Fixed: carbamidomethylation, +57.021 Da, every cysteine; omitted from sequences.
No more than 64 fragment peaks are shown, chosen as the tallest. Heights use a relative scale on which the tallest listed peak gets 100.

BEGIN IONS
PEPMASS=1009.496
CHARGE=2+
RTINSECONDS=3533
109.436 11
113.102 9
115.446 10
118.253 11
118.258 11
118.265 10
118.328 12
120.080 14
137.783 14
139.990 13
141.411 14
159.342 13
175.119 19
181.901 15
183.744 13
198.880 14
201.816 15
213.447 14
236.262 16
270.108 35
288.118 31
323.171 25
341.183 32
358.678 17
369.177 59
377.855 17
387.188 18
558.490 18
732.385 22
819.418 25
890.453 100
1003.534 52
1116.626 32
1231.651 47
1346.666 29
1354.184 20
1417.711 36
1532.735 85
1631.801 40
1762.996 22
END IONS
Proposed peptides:
1. EGTVVDADDLIASMIQNAR (very high, 99%)
Mods: none
Elemental formula: C83H140N24O32S
Calculated mass: 2016.9786 Da
Explained intensity: 62%
Cleavages seen: 12 of 18
Protein: Arginine--tRNA ligase (argS, A0A2G8I9R8)
Protein's organism: Prevotella intermedia
Neutral mass: 2016.977 Da
Ion assignments: [(175.12, "y1"), (270.11, "b3-H2O"), (288.12, "b3"), (369.18, "b4-H2O"), (387.19, "b4"), (732.39, "y6"), (819.42, "y7"), (890.45, "y8"), (1003.53, "y9"), (1116.63, "y10"), (1231.65, "y11"), (1346.67, "y12"), (1417.71, "y13"), (1532.74, "y14"), (1631.80, "y15")]

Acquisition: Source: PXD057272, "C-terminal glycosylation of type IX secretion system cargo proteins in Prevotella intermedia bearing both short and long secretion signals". This one is from Prevotella intermedia ATCC 25611 = DSM 20706. Recorded for this sample: strain: ATCC 25611; medium: brain-heart infusion and tryptic soy broth with hemin, vitamin K and cysteine; time: 24 h growth. Protease used: trypsin. MS/MS acquired on Orbitrap Fusion Lumos.